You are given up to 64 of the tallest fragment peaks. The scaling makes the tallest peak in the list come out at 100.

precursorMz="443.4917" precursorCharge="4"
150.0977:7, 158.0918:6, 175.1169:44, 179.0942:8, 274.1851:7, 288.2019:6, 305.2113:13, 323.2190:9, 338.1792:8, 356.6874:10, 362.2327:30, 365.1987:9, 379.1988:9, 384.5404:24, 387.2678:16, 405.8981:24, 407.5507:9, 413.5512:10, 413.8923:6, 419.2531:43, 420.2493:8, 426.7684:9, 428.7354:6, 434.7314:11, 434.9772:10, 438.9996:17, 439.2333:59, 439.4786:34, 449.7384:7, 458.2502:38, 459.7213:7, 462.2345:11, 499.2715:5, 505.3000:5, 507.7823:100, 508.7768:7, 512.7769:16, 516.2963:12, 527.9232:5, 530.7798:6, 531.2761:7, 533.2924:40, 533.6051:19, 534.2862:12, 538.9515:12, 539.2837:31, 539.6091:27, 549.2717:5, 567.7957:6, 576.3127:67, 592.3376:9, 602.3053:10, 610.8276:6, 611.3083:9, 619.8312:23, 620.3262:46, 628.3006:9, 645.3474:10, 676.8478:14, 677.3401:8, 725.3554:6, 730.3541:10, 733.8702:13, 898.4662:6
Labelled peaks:
175.12,y1
288.20,y2
387.27,y3
645.35,y5
458.25,y7²⁺
507.78,y8²⁺
576.31,y9²⁺
384.54,y9³⁺
619.83,y10²⁺
413.55,y10³⁺
676.85,y11²⁺
419.25,b1
533.29,b2
620.33,b3
379.20,b4²⁺
428.74,b5²⁺
462.23,b9³⁺
158.09,y1-NH3
898.47,y7-NH3
449.74,y7-NH3²⁺
499.27,y8-NH3²⁺
567.80,y9-NH3²⁺
610.83,y10-H2O²⁺
611.31,y10-NH3²⁺
602.31,b3-H2O
733.87,b10-NH3²⁺
505.30,a2
592.34,a3
439.00,prec-H2O⁴⁺
439.23,prec-NH3⁴⁺
305.21,tag ion
Likeliest peptide: (+304.21)-NNSHVNREEVIR (confidence 99%)
Mods: a TMTpro tag on the N-terminus
Molecular formula: C67[13C]7H124N24[15N]2O24
Source protein: THUMP domain-containing protein 1 (THUMPD1, Q9NXG2)
Location: 204-215
Stretches of unproven order: N6-R7

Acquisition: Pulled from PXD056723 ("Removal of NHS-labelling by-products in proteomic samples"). The study's record names Homo sapiens and Bos taurus. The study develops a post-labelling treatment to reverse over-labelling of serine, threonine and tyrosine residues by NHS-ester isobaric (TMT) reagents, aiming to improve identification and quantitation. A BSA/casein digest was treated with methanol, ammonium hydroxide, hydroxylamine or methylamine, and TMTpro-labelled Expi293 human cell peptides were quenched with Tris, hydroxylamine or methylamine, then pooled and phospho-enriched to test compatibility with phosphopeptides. The sample: strain: Expi293; material: cell line tryptic peptides; treatment: Tris quench. Protease for the digest: trypsin. Instrument used: Orbitrap Ascend. Fragmentation used: HCD.